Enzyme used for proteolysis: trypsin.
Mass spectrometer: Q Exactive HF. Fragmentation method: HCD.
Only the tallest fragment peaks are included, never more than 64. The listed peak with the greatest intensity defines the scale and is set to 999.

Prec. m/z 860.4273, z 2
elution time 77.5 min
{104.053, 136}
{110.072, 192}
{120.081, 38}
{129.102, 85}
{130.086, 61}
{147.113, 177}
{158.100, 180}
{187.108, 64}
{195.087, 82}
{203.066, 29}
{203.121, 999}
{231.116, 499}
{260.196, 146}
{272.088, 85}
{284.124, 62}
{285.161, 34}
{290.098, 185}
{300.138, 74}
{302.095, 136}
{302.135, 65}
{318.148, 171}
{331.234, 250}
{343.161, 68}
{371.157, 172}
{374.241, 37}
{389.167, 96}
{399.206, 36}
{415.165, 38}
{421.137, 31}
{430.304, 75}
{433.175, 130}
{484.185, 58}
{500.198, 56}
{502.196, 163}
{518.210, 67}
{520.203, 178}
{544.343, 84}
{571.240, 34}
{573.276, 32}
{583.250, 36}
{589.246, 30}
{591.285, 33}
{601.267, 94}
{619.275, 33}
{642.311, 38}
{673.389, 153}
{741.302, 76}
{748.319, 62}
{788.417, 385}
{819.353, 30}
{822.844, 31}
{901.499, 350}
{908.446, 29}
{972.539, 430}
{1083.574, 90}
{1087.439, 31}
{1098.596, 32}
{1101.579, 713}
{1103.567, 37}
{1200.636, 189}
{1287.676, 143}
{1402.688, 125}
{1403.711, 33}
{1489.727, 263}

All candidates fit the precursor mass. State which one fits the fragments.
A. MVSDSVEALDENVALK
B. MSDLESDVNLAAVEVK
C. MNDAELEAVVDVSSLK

A; MVSDSVEALDENVALK. Ion types: b and y; matched: 21 for A, 1 for B and 2 for C.

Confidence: confident, 99%
Annotated peaks:
a(2)	203.121
y(10)	1101.579
b(2)	231.116
y(9)	972.539
y(7)	788.417
y(8)	901.499
y(14)	1489.727
y(3)	331.234
y(11)	1200.636
internal SDS	290.098
b(5)	520.203
y(1)	147.113
b(3)	318.148
b(5)-H2O	502.196
y(6)	673.389
y(2)	260.196
y(12)	1287.676
Imm-M	104.053
b(4)	433.175
y(13)	1402.688
internal VSDS	389.167
b(6)-H2O	601.267
y(10)-H2O	1083.574
y(1)-H2O	129.102
internal SDS-H2O	272.088
y(5)	544.343
y(4)	430.304
b(3)-H2O	300.138
internal ENV	343.161
internal VSD	302.135
internal VS	187.108
b(7)	748.319
internal VSD-H2O	284.124
y(1)-NH3	130.086
b(4)-H2O	415.165
b(6)	619.275
a(6)	591.285
b(8)	819.353
internal SD	203.066